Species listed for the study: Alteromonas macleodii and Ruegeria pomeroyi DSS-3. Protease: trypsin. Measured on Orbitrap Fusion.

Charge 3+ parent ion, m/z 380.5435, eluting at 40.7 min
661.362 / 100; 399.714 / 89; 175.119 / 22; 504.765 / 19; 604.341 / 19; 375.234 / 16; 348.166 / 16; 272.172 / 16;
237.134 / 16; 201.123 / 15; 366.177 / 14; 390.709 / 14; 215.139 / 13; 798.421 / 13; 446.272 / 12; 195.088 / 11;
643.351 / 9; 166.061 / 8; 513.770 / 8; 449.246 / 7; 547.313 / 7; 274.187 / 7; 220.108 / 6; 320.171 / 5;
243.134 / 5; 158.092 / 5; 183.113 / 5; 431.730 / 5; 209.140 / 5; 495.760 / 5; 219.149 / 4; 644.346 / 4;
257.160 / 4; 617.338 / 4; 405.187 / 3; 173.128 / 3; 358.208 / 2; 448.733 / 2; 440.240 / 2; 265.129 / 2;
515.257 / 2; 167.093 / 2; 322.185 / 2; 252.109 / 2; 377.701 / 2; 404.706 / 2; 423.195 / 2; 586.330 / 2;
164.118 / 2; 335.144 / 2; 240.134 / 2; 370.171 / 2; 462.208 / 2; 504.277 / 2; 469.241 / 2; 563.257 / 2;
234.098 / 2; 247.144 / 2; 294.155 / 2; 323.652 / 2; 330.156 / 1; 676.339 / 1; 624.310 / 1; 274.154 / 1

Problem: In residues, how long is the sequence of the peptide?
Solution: Length: 11 residues.

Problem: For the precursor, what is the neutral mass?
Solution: Neutral mass: 1138.609 Da; formula: (m/z − 1.00728) × 3.

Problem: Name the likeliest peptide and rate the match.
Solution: IEVHGGTATVR
ID confidence: confident

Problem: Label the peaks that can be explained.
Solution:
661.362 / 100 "y7"; 399.714 / 89 "y8 2+"; 175.119 / 22 "y1"; 504.765 / 19 "y10-H2O 2+"; 604.341 / 19 "y6"; 375.234 / 16 "y3"; 348.166 / 16 "internal EVH-H2O"; 272.172 / 16 "unassigned";
237.134 / 16 "internal VH"; 201.123 / 15 "internal TV"; 366.177 / 14 "internal EVH"; 390.709 / 14 "y8-H2O 2+"; 215.139 / 13 "a2"; 798.421 / 13 "y8"; 446.272 / 12 "y4"; 195.088 / 11 "internal HG";
643.351 / 9 "y7-H2O"; 166.061 / 8 "unassigned"; 513.770 / 8 "y10 2+"; 449.246 / 7 "y9 2+"; 547.313 / 7 "unassigned"; 274.187 / 7 "y2"; 220.108 / 6 "unassigned"; 320.171 / 5 "unassigned";
243.134 / 5 "b2"; 158.092 / 5 "y1-NH3"; 183.113 / 5 "internal TV-H2O"; 431.730 / 5 "unassigned"; 209.140 / 5 "internal VH-CO"; 495.760 / 5 "unassigned"; 219.149 / 4 "unassigned"; 644.346 / 4 "unassigned";
257.160 / 4 "y2-NH3"; 617.338 / 4 "unassigned"; 405.187 / 3 "unassigned"; 173.128 / 3 "internal TV-CO"; 358.208 / 2 "y3-NH3"; 448.733 / 2 "unassigned"; 440.240 / 2 "y9-H2O 2+"; 265.129 / 2 "unassigned";
515.257 / 2 "unassigned"; 167.093 / 2 "internal HG-CO"; 322.185 / 2 "unassigned"; 252.109 / 2 "internal HGG"; 377.701 / 2 "unassigned"; 404.706 / 2 "unassigned"; 423.195 / 2 "internal EVHG"; 586.330 / 2 "y6-H2O";
164.118 / 2 "unassigned"; 335.144 / 2 "unassigned"; 240.134 / 2 "b4 2+"; 370.171 / 2 "unassigned"; 462.208 / 2 "unassigned"; 504.277 / 2 "unassigned"; 469.241 / 2 "unassigned"; 563.257 / 2 "unassigned";
234.098 / 2 "unassigned"; 247.144 / 2 "unassigned"; 294.155 / 2 "internal VHG"; 323.652 / 2 "unassigned"; 330.156 / 1 "unassigned"; 676.339 / 1 "b7-H2O"; 624.310 / 1 "unassigned"; 274.154 / 1 "unassigned"

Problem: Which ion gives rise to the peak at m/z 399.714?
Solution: m/z 399.714 is labelled y8 2+, which refers to the last 8 residues (HGGTATVR), charge 2+.

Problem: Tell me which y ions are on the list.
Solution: y1, y2, y3, y4, y6, y7, y8, y9 and y10.

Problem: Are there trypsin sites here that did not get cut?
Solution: No missed sites.